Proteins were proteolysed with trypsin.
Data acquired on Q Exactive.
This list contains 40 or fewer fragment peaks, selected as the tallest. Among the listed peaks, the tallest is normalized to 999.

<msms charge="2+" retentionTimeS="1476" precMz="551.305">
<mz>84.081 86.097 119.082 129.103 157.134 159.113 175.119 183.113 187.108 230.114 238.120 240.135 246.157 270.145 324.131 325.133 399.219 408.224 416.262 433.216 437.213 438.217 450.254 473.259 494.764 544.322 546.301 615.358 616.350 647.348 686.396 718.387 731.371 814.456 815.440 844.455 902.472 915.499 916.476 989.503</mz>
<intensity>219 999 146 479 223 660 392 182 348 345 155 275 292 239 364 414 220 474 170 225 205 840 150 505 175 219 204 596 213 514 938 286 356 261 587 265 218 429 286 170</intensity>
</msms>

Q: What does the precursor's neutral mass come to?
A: The value is 1100.595 Da, the product of (m/z − 1.00728) and 2.

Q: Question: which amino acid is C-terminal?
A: That is arginine (R).

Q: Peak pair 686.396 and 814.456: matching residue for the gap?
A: With a residue mass of 128.059, glutamine (Q) matches the gap of 128.060.

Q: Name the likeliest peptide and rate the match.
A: SVTQAAQAAVR (0.99)

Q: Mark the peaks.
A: 686.396 [y7], 159.113 [a2], 615.358 [y6], 915.499 [y9], 175.119 [y1], 187.108 [b2], 814.456 [y8], 270.145 [b3-H2O], 399.219 [y8-NH3++], 544.322 [y5], 416.262 [y4]

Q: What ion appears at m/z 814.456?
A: Peak at m/z 814.456, assigned y8: the last 8 residues (QAAQAAVR), charge 1+.

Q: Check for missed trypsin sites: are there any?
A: No.

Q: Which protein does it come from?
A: Protein HflK (WJ35_03155, A0A1B4LAH0, Burkholderia ubonensis), residues 204 to 214; the same sequence is also encoded elsewhere (other genes: 13).